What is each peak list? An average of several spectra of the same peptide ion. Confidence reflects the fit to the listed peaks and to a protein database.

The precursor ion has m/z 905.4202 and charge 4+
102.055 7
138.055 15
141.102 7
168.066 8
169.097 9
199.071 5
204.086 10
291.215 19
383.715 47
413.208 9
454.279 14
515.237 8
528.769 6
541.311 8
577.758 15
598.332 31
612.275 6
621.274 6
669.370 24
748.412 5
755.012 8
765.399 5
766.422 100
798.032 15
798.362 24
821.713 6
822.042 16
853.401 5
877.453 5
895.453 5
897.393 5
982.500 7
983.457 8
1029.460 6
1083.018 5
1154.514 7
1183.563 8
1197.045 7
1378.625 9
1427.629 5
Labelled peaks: y1 +K[iTRAQ4plex] (291.22) | y2 +Y (454.28) | y3 +S (541.31) | y4 +G (598.33) | y5 +A (669.37) | y6 +P (766.42) | y6 2+ (383.72) | y7 +E (895.45) | y8 +S (982.50) | b6 (853.40) | b8 +WD (1154.51) | b8 2+ (577.76) | b9 2+ +S (621.27) | b15 2+ (983.46) | b18 3+ +PAE (755.01) | b19 3+ +E (798.03) | b20 3+ +A (821.71) | y6-H2O (748.41) | y7-H2O (877.45) | b8-H3PO4 2+ (528.77) | b9-H2O 2+ (612.28) | b18-H3PO4 2+ (1083.02) | int. PA-CO (141.10) | int. PA (169.10) | immonium E (102.06) | b19 3+ isotope (798.36) | b20 3+ isotope (822.04)
Likeliest peptide: [iTRAQ4plex]-TRNS[Phospho]GIWDSPELDRNPAEEASSSEPAGSYK[iTRAQ4plex]
Confidence: moderate, 75%
Also possible: [iTRAQ4plex]-T[Phospho]RNSGIWDSPELDRNPAEEASSSEPAGSYK[iTRAQ4plex] [very low, 20%]

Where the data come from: The sample was obtained from Mus musculus. The experiment used HCD for fragmentation.